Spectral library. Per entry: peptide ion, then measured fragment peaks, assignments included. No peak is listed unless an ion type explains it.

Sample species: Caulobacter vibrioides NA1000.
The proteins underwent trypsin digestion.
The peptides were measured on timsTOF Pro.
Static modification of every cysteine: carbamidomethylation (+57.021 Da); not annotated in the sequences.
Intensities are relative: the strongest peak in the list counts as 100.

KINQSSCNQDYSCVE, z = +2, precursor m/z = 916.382
347.142	16	internal SCV
476.176	24	y4-H2O
494.195	46	y4
571.322	14	b5
657.260	14	y5
669.786	18	b11++
713.309	18	b12++
772.288	13	y6
818.396	28	b7
833.856	27	b14-H2O++
834.338	26	b14-NH3++
907.377	100	p-H2O++
1338.583	30	b11
1567.624	53	b13-H2O
1585.628	97	b13
1684.702	49	b14
Estimated probability: 99%

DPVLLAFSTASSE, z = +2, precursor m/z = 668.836
235.089	29	y2
312.158	40	b3
322.122	40	y3
425.236	81	b4
510.327	11	a5
538.323	90	b5
581.358	12	a6
609.359	100	b6
641.398	11	internal PVLLAF
660.330	17	p-NH3++
728.433	46	a7
756.421	51	b7
825.454	20	b8-H2O
1084.564	12	b11-H2O
Estimated probability: 99%

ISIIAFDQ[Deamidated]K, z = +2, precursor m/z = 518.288
276.158	17	y2
385.243	16	internal SIIA
391.177	6	y3
392.144	17	internal FDQ[Deamidated]
538.250	44	y4
591.281	7	y5-H2O
609.287	100	y5
722.369	91	y6
835.454	68	y7
904.471	14	y8-H2O
922.489	95	y8
Estimated probability: 99%

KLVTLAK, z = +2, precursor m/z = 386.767
218.146	6	y2
224.172	9	b2-H2O
286.172	43	internal TLA
314.202	8	y3-NH3
323.241	17	b3-H2O
324.226	14	b3-NH3
331.230	20	y3
341.253	11	b3
432.279	62	y4
442.300	12	b4
513.333	6	y5-H2O
531.348	73	y5
537.370	15	b5-H2O
555.384	25	b5
627.404	11	y6-NH3
644.432	100	y6
Estimated probability: 98%